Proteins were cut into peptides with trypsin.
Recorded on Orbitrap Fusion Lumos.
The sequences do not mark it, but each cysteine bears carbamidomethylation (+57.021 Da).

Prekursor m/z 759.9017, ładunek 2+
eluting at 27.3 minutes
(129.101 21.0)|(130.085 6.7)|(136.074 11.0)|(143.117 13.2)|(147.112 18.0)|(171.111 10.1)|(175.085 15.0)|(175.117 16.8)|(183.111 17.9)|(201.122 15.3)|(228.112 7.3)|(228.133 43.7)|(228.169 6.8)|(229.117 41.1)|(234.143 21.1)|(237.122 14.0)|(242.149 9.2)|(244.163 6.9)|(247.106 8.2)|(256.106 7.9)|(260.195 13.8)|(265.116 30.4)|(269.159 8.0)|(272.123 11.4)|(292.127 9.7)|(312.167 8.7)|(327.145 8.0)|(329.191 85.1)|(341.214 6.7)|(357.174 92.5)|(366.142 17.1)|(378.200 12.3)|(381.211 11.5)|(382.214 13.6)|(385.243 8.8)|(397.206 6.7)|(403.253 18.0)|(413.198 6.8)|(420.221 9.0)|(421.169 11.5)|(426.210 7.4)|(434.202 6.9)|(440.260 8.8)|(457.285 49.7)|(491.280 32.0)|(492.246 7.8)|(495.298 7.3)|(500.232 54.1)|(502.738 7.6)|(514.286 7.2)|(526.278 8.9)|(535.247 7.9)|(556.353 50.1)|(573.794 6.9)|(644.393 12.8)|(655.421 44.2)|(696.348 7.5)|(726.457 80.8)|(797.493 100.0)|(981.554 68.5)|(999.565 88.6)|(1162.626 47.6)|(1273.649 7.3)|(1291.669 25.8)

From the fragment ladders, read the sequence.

From precursor m/z 759.9017 and charge 2+, the neutral mass comes to 1517.789 Da.

We read the y series from the C-terminus, starting from water plus a proton (19.018):
y1 175.117: +156.099 = R
y3 329.191: +154.074 = a gap that could be G + P
y4 457.285: +128.094 = K
y5 556.353: +99.068 = V
y6 655.421: +99.068 = V
y7 726.457: +71.036 = A
y8 797.493: +71.036 = A
y? 999.565: +202.072 = a gap that could be A + M, or D + S
y? 1162.626: +163.061 = Y
y? 1291.669: +129.043 = E
Gap from the last y ion to MH+: 227.13 = a gap that could be A + R, or L/I + N, or Q + V

Starting from a proton (1.007), the b series reads from the N-terminus:
b? 228.133: +227.126 = a gap that could be A + R, or L/I + N, or Q + V
b? 357.174: +129.041 = E

The steps fix <227.126>EY<202.072>AAVVK<154.074>R, where a mass stands for residues that they leave open.

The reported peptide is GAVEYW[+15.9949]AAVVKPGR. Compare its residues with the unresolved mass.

227.126 = GAV (calculated 227.127)
202.072 = W[+15.9949] (calculated 202.074)
154.074 = PG (calculated 154.074)
Whole peptide: calculated 1517.799 Da, measured 1517.789.

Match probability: 0.90
Annotation: 175.117 y1, 329.191 y3, 457.285 y4, 556.353 y5, 655.421 y6, 726.457 y7, 797.493 y8, 999.565 y9, 1162.626 y10, 1291.669 y11, 228.133 b3, 357.174 b4, 312.167 y3-17, 440.260 y4-17, 1273.649 y11-18, 143.117 internal AV-28, 171.111 internal AV, 201.122 internal VE-28, 228.169 internal VK, 229.117 internal VE, 242.149 internal AAV, 341.214 internal AAVV, 366.142 internal YW[+15.9949], 136.074 Imm-Y